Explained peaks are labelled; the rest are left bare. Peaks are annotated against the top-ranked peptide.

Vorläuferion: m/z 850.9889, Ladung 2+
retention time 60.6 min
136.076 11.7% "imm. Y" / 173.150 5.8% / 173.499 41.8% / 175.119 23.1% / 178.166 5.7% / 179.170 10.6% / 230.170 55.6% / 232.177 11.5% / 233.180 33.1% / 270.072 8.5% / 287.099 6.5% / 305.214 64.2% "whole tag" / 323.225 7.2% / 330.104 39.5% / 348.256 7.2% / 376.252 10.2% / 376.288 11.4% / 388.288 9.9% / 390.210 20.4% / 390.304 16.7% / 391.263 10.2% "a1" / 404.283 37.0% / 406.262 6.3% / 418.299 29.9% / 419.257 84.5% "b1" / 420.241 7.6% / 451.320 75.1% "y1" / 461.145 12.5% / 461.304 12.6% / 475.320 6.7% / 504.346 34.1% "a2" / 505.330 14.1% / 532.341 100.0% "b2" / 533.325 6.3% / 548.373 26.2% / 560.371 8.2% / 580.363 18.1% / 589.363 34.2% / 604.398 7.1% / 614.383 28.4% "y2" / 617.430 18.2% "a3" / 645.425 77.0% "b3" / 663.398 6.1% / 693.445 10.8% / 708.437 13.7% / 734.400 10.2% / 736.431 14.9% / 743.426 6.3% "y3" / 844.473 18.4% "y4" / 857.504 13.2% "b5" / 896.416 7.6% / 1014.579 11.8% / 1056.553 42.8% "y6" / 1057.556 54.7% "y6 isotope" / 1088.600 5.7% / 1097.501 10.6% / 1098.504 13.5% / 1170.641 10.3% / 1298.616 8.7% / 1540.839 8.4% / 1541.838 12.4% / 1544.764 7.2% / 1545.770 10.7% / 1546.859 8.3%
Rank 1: [+304.2071]-NLLPDTEYK[+304.2071]
Certainty: firm
Formula: C65[13C]14H127N13[15N]4O23; Mass error: -0.5 ppm; Bond coverage: 7 of 8; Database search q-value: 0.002; Precursor neutral mass: 1699.963 Da; Order not fixed by the main ion series: P4-D5

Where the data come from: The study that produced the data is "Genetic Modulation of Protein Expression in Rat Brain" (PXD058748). The specimen is from Rattus norvegicus. The sample: material: whole brain. Digestion enzyme: trypsin. Spectra were recorded on Orbitrap Fusion using HCD fragmentation.